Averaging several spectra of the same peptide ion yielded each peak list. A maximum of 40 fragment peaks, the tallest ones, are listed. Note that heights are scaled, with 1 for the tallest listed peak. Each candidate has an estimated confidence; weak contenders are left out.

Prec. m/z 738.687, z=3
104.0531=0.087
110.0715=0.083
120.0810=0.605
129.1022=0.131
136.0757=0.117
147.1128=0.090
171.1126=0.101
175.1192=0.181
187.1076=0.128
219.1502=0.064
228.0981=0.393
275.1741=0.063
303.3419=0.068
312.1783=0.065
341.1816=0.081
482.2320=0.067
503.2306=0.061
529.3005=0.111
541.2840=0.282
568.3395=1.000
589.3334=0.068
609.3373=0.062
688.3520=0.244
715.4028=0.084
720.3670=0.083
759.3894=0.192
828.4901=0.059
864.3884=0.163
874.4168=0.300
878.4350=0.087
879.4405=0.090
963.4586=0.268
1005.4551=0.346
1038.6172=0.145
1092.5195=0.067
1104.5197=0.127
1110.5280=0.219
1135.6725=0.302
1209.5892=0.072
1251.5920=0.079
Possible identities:
1. KY[+42.0106]AALC[+57.0215]DVFVMDAFGTAHR [confident, 99%]
PTMs: acetylation on Y2 and carbamidomethylation on C6
Formula: C99H148N26O28S2
Monoisotopic mass: 2213.0398 Da
Matched intensity: 54%
Bonds covered: 11 of 18
Protein's organism: Escherichia coli
Residues the ladder does not order: K1-L5, C6-D7, G15-A17
Identified fragments: 104.05 [immonium M]; 110.07 [immonium H]; 120.08 [immonium F]; 136.08 [immonium Y]; 175.12 [y1]; 312.18 [y2]; 482.23 [b8++]; 503.23 [y9++]; 541.28 [y5]; 589.33 [b5]; 688.35 [y6]; 759.39 [y7]; 864.39 [b7]; 874.42 [y8]; 963.46 [b8]; 1005.46 [y9]; 1092.52 [b9-H2O]; 1104.52 [y10]; 1110.53 [b9]; 1209.59 [b10]; 1251.59 [y11]

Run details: organism=Escherichia coli. Fragmented using HCD.